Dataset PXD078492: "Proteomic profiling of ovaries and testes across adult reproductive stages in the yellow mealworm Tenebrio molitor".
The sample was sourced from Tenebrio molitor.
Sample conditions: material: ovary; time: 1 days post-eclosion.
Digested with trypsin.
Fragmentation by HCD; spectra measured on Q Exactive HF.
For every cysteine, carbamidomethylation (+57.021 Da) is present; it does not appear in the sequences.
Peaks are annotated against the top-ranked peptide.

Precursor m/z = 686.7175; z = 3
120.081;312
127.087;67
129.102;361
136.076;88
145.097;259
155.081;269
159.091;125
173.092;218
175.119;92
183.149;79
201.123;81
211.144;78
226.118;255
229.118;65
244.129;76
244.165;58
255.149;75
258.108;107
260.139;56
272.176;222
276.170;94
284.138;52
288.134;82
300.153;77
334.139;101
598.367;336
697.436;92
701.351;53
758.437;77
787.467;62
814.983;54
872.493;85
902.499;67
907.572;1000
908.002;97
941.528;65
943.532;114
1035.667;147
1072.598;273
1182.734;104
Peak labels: 120.081 = F immonium, 145.097 = a2, 155.081 = b2-18, 173.092 = b2, 175.119 = y1, 183.149 = PI-28 internal, 201.123 = DI-28 internal, 211.144 = PI internal, 226.118 = b3-18, 229.118 = DI internal, 244.129 = b3, 258.108 = AAD internal, 276.170 = FK internal, 300.153 = ADI internal, 334.139 = ADF internal, 598.367 = y5, 697.436 = y6, 758.437 = y13^2+, 814.983 = y14^2+, 872.493 = y15^2+, 907.572 = y8, 943.532 = y17^2+, 1035.667 = y9, 1182.734 = y10
Candidates, best first: {"ATAADIADFFKPIVPINVR": "99%"}
Molecular formula: C96H152N24O26
Error: -0.1 ppm
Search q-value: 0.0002
Protein match: RRM domain-containing protein (GEV33_012342, A0A8J6H988)
Location: 306-324
Measured neutral mass: 2057.131 Da
Residues the ladder does not order: A1-T2, A7-F9, P12-I13, P15-V18